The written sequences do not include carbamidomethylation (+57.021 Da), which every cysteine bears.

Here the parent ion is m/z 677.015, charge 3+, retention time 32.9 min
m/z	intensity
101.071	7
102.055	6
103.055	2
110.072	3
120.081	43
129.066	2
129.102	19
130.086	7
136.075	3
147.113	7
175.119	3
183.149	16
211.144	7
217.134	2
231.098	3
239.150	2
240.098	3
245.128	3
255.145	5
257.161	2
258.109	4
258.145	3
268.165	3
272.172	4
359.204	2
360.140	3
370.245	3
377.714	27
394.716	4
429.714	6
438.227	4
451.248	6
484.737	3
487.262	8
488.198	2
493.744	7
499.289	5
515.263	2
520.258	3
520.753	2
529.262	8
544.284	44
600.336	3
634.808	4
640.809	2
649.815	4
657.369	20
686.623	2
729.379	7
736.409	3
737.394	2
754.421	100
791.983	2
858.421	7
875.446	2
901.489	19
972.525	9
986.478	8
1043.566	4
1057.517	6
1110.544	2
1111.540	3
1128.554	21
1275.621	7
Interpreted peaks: 101.071 Imm-Q, 102.055 Imm-E, 120.081 b2-18(2+), 129.066 internal GA, 175.119 y1, 183.149 internal PL-28, 211.144 internal PL, 217.134 internal FP-28, 231.098 internal ET, 239.150 b2-18, 240.098 internal EQ-18, 245.128 internal FP, 255.145 y2-17, 257.161 b2, 258.109 internal EQ, 268.165 internal PLG, 272.172 y2, 359.204 y3, 360.140 internal ETE, 370.245 b3, 377.714 y8(2+), 429.714 b7(2+), 451.248 y9(2+), 484.737 b8-18(2+), 487.262 y5, 488.198 internal TEEQ, 493.744 b8(2+), 499.289 b4, 520.258 b9-18(2+), 520.753 b9-17(2+), 529.262 b9(2+), 544.284 y6, 600.336 b5, 657.369 y7, 729.379 b6, 736.409 y8-18, 737.394 y8-17, 754.421 y8, 858.421 b7, 901.489 y9, 972.525 y10, 986.478 b8, 1043.566 y11, 1057.517 b9, 1110.544 b10-18, 1111.540 b10-18 iso1, 1128.554 b10, 1275.621 b11
Assignment: KQLETEEQAAFPLGGASPR
ID confidence: 99%
Theoretical neutral mass: 2028.0276 Da; Intensity explained: 87%; Backbone bonds with an ion: 16 of 18; Measured neutral mass: 2028.023 Da; Residues whose order the peaks leave open: K1-Q2, G15-A16

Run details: Peptides were produced with trypsin as the protease. The data come from Q Exactive HF-X.